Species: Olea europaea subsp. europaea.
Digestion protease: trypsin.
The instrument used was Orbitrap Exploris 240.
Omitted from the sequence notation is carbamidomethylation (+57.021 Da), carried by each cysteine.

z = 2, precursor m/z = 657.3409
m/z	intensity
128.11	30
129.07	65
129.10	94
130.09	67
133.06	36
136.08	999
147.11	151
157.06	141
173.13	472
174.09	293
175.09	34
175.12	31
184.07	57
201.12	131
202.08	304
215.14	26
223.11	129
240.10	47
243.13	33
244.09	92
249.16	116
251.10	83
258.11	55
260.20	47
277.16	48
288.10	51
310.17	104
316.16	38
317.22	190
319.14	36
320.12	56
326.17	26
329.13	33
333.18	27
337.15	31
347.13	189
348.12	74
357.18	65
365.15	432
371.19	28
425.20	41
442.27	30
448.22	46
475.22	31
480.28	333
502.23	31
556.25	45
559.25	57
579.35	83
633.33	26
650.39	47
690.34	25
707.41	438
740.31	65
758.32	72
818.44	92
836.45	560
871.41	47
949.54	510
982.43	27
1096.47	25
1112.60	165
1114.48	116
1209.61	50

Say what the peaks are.
147.11 → y1 +K
260.20 → y2 +I
317.22 → y3 +G
480.28 → y4 +Y
579.35 → y5 +V
650.39 → y6 +A
707.41 → y7 +G
836.45 → y8 +E
949.54 → y9 +L
1112.60 → y10 +Y
202.08 → b2 +NS
365.15 → b3 +Y
129.10 → y1-H2O
130.09 → y1-NH3
818.44 → y8-H2O
184.07 → b2-H2O
347.13 → b3-H2O
348.12 → b3-NH3
174.09 → a2
337.15 → a3
129.07 → int GA
215.14 → int LE-CO
223.11 → int SY-CO
240.10 → int EGA-H2O
243.13 → int LE
249.16 → int YL-CO
251.10 → int SY
258.11 → int EGA
277.16 → int YL
357.18 → int EGAV
371.19 → int LEGA
136.08 → imm. Y

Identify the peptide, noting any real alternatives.
NSYLEGAVYGIK, near certain

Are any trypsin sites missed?
None were missed.

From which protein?
Berberine bridge enzyme-like 8 (OLEA9_A058278, A0A8S0TRU7), residues 485 to 496.

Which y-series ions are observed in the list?
y1, y2, y3, y4, y5, y6, y7, y8, y9 and y10.